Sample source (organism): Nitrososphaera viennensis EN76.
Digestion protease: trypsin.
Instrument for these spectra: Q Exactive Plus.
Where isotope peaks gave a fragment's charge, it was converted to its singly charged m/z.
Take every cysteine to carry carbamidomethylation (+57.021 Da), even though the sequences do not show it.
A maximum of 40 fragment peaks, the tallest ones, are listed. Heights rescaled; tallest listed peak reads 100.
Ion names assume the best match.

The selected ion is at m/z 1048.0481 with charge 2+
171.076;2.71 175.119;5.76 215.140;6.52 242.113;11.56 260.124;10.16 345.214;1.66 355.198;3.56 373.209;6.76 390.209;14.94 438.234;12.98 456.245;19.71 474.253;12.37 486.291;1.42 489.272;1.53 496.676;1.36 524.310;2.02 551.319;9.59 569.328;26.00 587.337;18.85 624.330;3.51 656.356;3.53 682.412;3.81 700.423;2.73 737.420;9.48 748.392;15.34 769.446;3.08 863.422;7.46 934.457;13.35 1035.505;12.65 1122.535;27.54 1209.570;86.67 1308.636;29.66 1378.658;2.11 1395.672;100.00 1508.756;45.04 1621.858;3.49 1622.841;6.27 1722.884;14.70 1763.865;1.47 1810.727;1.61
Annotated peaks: y1 at 175.12 | y3 at 390.21 | y4 at 489.27 | y7 at 748.39 | y8 at 863.42 | y9 at 934.46 | y10 at 1035.51 | y11 at 1122.54 | y12 at 1209.57 | y13 at 1308.64 | y14 at 1395.67 | y15 at 1508.76 | y17 at 1722.88 | b3 at 260.12 | b4 at 373.21 | b5 at 474.25 | b6 at 587.34 | b7 at 700.42 | y14-17 at 1378.66 | b2-18 at 171.08 | b3-18 at 242.11 | b4-18 at 355.20 | b5-18 at 456.25 | b6-18 at 569.33 | b7-18 at 682.41 | b8-18 at 769.45 | a4 at 345.21 | int(IT) at 215.14
Candidates: {"TSAITLISVSSTADTSAVSQR": "firm"}
Modified residues: none
Elemental formula: C86H151N25O35
Intensity explained: 90%
Bond coverage: 15 of 20
Source protein: Putative transcriptional regulator, AsnC family (NVIE_016470, A0A060HH57)
Protein's organism: Nitrososphaera viennensis
Observed mass: 2094.082 Da
Order not fixed by the main ion series: T1-A3, T15-A17, S19-Q20